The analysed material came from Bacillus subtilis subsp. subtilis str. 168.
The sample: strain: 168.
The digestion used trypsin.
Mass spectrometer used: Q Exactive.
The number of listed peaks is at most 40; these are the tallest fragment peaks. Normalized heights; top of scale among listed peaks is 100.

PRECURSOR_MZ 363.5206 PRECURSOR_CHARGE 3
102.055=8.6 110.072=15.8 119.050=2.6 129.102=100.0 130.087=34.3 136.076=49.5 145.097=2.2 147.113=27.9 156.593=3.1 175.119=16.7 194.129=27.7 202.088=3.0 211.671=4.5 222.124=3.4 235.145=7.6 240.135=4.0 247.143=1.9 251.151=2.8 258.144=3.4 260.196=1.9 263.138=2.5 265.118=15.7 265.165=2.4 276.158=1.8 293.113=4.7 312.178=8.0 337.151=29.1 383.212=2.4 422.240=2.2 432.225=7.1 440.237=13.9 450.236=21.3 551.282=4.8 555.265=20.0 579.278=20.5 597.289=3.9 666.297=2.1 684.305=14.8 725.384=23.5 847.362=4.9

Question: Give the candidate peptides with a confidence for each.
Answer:
1. LKYEN(+0.98)GAHR [very strong, 99%]

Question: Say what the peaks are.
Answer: 175.119 [y1]; 312.178 [y2]; 156.593 [y2(2+)]; 383.212 [y3]; 440.237 [y4]; 555.265 [y5]; 684.305 [y6]; 847.362 [y7]; 666.297 [y6-18]; 102.055 [immonium E]; 110.072 [immonium H]; 136.076 [immonium Y]

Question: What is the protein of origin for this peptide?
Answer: Peptide chain release factor 1 (prfA, P45872), residues 174 to 182.

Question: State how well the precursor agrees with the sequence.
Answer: Theoretical m/z 363.5210; mass error -1.0 ppm.